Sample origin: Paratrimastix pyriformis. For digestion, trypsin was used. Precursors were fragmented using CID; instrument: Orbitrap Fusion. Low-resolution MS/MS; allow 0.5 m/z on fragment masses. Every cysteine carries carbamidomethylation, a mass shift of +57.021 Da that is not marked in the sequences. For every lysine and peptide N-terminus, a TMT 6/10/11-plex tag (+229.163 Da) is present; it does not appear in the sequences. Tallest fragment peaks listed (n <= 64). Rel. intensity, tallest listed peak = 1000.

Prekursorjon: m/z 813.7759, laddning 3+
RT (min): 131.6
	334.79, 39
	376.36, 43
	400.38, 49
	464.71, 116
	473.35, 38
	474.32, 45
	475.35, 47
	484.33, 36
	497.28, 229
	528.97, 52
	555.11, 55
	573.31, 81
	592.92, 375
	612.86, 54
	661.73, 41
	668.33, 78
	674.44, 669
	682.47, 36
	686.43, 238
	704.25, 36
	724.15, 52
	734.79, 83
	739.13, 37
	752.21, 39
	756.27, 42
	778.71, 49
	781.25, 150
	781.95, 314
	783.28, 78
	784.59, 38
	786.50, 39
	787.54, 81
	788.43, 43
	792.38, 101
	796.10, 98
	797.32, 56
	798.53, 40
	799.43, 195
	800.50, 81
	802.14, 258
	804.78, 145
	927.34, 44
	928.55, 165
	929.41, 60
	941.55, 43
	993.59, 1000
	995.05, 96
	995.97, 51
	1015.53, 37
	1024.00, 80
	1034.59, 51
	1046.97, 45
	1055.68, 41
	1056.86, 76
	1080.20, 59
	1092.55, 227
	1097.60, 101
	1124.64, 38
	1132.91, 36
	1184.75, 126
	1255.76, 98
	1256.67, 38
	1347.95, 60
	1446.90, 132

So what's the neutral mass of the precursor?
2438.306 Da, obtained as 3 × (m/z − 1.00728).

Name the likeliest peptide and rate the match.
TLEILEQQYVPIDIAHGDR [99%]

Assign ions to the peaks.
464.71 -> b6++, 484.33 -> y4, 497.28 -> y9++, 573.31 -> b3, 592.92 -> b8++, 674.44 -> b9++, 686.43 -> b4, 724.15 -> b10++, 783.28 -> y7, 799.43 -> b5, 800.50 -> b5 isotope, 928.55 -> b6, 929.41 -> b6 isotope, 993.59 -> y9, 1092.55 -> y10, 1184.75 -> b8, 1255.76 -> y11, 1256.67 -> y11 isotope, 1446.90 -> b10

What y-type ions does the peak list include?
y4, y7, y9, y10 and y11.

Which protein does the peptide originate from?
Uncharacterized protein (PAPYR_4986, A0ABQ8UMG0), residues 120 to 138.